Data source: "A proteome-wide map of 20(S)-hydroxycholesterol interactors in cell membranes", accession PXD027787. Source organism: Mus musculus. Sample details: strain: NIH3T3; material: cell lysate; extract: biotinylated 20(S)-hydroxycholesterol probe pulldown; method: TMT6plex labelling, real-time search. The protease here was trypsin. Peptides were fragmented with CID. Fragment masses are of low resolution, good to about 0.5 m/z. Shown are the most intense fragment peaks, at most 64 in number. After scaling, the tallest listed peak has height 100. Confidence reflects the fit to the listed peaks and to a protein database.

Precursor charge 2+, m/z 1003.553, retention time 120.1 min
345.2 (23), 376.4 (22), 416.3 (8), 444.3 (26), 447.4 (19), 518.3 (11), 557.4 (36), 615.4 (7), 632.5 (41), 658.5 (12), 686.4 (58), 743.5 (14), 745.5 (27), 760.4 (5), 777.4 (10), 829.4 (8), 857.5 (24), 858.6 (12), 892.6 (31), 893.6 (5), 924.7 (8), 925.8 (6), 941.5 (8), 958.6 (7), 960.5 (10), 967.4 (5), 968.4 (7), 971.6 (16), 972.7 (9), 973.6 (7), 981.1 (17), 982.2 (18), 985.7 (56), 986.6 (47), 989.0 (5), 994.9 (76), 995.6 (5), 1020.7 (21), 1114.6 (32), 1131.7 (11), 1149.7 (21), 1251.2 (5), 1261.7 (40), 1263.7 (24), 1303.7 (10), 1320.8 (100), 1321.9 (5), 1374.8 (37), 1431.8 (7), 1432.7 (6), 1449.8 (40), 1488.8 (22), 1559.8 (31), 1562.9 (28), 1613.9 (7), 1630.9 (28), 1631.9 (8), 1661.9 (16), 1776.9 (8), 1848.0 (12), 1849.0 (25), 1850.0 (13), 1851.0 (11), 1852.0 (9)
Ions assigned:
ion	m/z
y1 +K[+229.1629]	376.4
y2 +A	447.4
y3 +A	518.3
y4 +N	632.5
y5 +I	745.5
y6 +F	892.6
y7 +Q	1020.7
y8 +E	1149.7
y9 +N	1263.7
y10 +G	1320.8
y11 +E	1449.8
y12 +L	1562.9
y13 +V	1661.9
b1 +[+229.1629]-D	345.2
b2 +V	444.3
b3 +L	557.4
b4 +E	686.4
b5 +G	743.5
b6 +N	857.5
b8 +EQ	1114.6
b9 +F	1261.7
b10 +I	1374.8
b11 +N	1488.8
b12 +A	1559.8
b13 +A	1630.9
y4-NH3	615.4
y8-H2O	1131.7
y10-NH3	1303.7
y11-H2O	1431.8
b13-NH3	1613.9
a2	416.3
a4	658.5
a6	829.4
a7	958.6
p-H2O++	994.9
b6 13C	858.6
y6 13C	893.6
y10 13C	1321.9
b13 13C	1631.9
Sequence: [+229.1629]-DVLEGNEQFINAAK[+229.1629] (0.99)
Calculated mass: 2005.0886 Da
From protein: Trypsin (P00761)
Position in protein: 64-77
Taxon: Sus scrofa
Measured neutral mass: 2005.091 Da
Order not shown by the fragments: none